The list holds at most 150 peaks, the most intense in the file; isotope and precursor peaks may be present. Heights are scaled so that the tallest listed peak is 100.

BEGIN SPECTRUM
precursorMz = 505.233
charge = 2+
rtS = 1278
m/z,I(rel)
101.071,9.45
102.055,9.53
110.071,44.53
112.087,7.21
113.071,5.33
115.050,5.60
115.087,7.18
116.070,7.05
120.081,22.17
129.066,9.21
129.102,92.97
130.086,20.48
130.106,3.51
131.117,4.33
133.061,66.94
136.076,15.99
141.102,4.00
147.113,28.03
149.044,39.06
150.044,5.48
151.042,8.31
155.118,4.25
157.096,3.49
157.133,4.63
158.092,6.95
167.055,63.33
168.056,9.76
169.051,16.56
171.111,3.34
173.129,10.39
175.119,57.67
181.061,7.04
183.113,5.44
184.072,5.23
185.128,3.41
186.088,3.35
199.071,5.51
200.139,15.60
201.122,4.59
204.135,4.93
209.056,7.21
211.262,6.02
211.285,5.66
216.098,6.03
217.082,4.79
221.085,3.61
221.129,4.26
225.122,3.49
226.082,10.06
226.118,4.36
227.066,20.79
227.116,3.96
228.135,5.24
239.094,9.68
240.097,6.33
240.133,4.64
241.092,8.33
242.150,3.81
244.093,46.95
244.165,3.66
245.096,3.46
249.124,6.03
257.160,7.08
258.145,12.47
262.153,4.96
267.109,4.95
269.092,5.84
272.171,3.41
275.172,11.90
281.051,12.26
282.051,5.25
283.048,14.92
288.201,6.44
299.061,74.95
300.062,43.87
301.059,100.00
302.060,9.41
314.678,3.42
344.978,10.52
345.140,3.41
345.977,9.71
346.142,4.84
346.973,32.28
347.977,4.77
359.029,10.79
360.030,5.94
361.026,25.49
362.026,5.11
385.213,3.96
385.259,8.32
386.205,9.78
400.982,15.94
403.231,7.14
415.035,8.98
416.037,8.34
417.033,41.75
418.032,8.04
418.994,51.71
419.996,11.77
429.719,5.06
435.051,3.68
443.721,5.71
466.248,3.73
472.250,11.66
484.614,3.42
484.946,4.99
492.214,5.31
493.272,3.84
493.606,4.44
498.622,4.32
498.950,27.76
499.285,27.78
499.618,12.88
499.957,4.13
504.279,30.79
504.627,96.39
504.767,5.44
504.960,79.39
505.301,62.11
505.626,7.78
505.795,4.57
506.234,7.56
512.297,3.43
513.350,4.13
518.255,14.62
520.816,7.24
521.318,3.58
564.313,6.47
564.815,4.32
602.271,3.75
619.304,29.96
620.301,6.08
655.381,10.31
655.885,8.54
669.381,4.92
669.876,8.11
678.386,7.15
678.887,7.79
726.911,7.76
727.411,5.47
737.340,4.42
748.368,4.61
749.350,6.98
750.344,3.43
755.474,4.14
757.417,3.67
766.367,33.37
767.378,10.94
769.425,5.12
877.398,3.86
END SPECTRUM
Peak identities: 147.113 -> y1 +K, 275.172 -> y2 +Q, 403.231 -> y3 +Q, 518.255 -> y4 +D, 619.304 -> y5 +T, 766.367 -> y6 +F, 244.093 -> b2 +DQ, 492.214 -> b4 +FT, 129.102 -> y1-H2O, 130.086 -> y1-NH3, 257.160 -> y2-H2O, 258.145 -> y2-NH3, 386.205 -> y3-NH3, 602.271 -> y5-NH3, 748.368 -> y6-H2O, 749.350 -> y6-NH3, 877.398 -> y7-NH3, 226.082 -> b2-H2O, 227.066 -> b2-NH3, 216.098 -> a2, 101.071 -> immonium Q, 120.081 -> immonium F, 130.106 -> y1-H2O isotope, 245.096 -> b2 isotope
Putative IDs: {"DQFTDQQK": "99%"}
Chemical formula: C42H64N12O17 | Calculated monoisotopic mass: 1008.4512 Da | Explained intensity: 20% | Neutral mass: 1008.451 Da

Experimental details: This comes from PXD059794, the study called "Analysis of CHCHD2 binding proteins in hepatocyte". Taxonomy: Mus musculus. Adenoviral human CHCHD2 overexpression in primary mouse hepatocytes; lysate precleared with protein A/G agarose, immunoprecipitated with anti-CHCHD2 or rabbit IgG, eluted in SDS loading buffer at 95°C; LC-MS/MS on Q Exactive HF. The sample: material: primary hepatocytes; genotype: overexpression of human CHCHD2 (adenovirus); extract: co-immunoprecipitation eluate. Protease for the digest: trypsin. What were the spectra measured on? Q Exactive HF.